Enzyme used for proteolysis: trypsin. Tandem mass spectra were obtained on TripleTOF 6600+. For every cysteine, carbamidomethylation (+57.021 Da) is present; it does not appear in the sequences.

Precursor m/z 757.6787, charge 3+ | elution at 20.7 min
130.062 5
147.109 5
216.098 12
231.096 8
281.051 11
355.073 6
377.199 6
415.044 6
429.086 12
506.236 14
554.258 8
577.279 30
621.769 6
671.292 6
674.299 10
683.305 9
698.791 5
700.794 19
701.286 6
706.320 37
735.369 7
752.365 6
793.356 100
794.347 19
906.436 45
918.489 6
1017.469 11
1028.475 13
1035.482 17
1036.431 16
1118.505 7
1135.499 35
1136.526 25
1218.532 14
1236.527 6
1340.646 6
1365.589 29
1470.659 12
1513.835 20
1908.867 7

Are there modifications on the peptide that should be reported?
No, none.

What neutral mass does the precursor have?
2270.014 Da, which is the difference m/z − 1.00728 multiplied by 3.

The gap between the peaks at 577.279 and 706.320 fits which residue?
Delta = 129.041; match: glutamate (E) (residue mass 129.043).

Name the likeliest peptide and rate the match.
TNFTDREDGVTELSEAEMAR
Assignment confidence: 99%
Not ruled out: n/a

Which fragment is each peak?
b2+ 216.098 | int. TE 231.096 | y3+ 377.199 | y4+ 506.236 | y5+ 577.279 | b12-H2O++ 674.299 | b12++ 683.305 | y6+ 706.320 | y7+ 793.356 | y8+ 906.436 | y9-H2O+ 1017.469 | y18++ 1028.475 | y9+ 1035.482 | b9+ 1036.431 | y10-H2O+ 1118.505 | b10+ 1135.499 | y10+ 1136.526 | b11-H2O+ 1218.532 | b11+ 1236.527 | b12+ 1365.589 | y17+ 1908.867